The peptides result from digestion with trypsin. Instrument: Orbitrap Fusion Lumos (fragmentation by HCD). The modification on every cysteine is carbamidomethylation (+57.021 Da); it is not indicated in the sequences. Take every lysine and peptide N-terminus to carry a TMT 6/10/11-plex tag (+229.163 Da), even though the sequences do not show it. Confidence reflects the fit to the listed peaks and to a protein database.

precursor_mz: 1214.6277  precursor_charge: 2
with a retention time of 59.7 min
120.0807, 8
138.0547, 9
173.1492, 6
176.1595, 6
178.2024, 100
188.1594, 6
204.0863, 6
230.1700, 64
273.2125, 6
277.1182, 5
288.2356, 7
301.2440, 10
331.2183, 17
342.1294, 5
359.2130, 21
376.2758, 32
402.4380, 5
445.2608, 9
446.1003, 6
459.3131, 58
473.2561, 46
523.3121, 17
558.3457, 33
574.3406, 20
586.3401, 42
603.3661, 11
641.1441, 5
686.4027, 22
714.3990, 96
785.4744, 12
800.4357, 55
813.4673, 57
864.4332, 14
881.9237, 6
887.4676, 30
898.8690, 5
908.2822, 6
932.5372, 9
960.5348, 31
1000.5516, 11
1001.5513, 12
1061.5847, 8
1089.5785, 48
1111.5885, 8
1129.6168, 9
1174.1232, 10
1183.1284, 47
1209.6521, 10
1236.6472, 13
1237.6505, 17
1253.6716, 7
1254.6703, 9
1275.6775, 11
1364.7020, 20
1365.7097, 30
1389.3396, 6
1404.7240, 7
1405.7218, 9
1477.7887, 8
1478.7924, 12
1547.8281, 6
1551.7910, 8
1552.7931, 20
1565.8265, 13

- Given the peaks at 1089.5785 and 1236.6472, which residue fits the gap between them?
  The step is 147.0687; phenylalanine (F) has residue mass 147.0684 and matches it.

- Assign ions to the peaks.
  376.2758 -> y1 +K; 523.3121 -> y2 +M(ox); 864.4332 -> y5 +PED; 359.2130 -> b1 +E; 473.2561 -> b2 +N; 586.3401 -> b3 +L; 714.3990 -> b4 +Q; 813.4673 -> b5 +V; 960.5348 -> b6 +F; 1089.5785 -> b7 +E; 1236.6472 -> b8 +F; 1364.7020 -> b9 +Q; 1477.7887 -> b10 +L; 459.3131 -> y2-CH4SO; 574.3406 -> y3-CH4SO; 800.4357 -> y5-CH4SO; 887.4676 -> y6-CH4SO; 1000.5516 -> y7-CH4SO; 1275.6775 -> y9-CH4SO; 1404.7240 -> y10-CH4SO; 1551.7910 -> y11-CH4SO; 331.2183 -> a1; 445.2608 -> a2; 558.3457 -> a3; 686.4027 -> a4; 785.4744 -> a5; 932.5372 -> a6; 1061.5847 -> a7; 277.1182 -> int. FE; 342.1294 -> int. PED; 120.0807 -> F immonium; 230.1700 -> intact tag; 1001.5513 -> y7-CH4SO iso1; 1237.6505 -> b8 iso1; 1365.7097 -> b9 iso1; 1405.7218 -> y10-CH4SO iso1; 1478.7924 -> b10 iso1

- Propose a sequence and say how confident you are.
  ENLQVFEFQLSPEDM(ox)K [firm]

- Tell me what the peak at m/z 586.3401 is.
  What appears at m/z 586.3401 is b3, namely the first 3 residues (ENL), charge 1+.

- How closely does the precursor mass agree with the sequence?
  m/z (calc) = 1214.6272; error = +0.4 ppm.

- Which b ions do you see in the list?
  b1, b2, b3, b4, b5, b6, b7, b8, b9 and b10.

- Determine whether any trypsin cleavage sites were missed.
  Zero missed sites.